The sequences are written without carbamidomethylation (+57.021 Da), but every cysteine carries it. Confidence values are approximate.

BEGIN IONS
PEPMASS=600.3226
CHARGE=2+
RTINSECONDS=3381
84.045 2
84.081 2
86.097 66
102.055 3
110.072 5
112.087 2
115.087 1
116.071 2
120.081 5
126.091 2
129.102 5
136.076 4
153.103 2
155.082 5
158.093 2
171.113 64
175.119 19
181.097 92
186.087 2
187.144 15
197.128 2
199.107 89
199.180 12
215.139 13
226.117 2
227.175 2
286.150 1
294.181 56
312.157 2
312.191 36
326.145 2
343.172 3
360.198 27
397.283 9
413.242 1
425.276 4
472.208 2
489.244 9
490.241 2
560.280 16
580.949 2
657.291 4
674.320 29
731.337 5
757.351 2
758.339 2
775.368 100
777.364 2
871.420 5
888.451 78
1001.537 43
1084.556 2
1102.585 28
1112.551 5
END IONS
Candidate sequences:
  PTIITNAEGQR: secure
PTMs: none
Chemical formula: C50H86N16O18
Calculated mass: 1198.6306 Da
Precursor error: +0.0 ppm
Intensity explained: 93%
Backbone bonds with an ion: 9 of 10
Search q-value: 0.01
Neutral mass: 1198.631 Da
Peak annotations: 175.119 y1, 360.198 y3, 489.244 y4, 560.280 y5, 674.320 y6, 775.368 y7, 888.451 y8, 1001.537 y9, 1102.585 y10, 199.107 b2, 312.191 b3, 425.276 b4, 158.093 y1-NH3, 286.150 y2-NH3, 343.172 y3-NH3, 657.291 y6-NH3, 757.351 y7-H2O, 758.339 y7-NH3, 871.420 y8-NH3, 181.097 b2-H2O, 294.181 b3-H2O, 171.113 a2, 397.283 a4, 186.087 int NA, 187.144 int TI-CO, 197.128 int TI-H2O, 199.180 int II-CO, 215.139 int TI, 227.175 int II, 84.045 E-H2O immonium, 86.097 L/I immonium, 102.055 E immonium, 112.087 R-NH3 immonium

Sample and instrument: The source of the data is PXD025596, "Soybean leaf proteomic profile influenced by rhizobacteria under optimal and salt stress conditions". The sample is from Glycine max. Soybean seeds were inoculated with the rhizobacteria Rhizobium sp. SL42, Hydrogenophaga sp. SL48, or both, with or without Bradyrhizobium japonicum, and grown under optimal or 150 mM NaCl conditions. Leaf proteomes were compared between inoculated and control plants to study growth promotion and salt stress responses. Sample conditions: material: leaf; setting: growth chamber, vermiculite; time: 28 days after planting. Cleaved with trypsin. The instrument used was Q Exactive HF.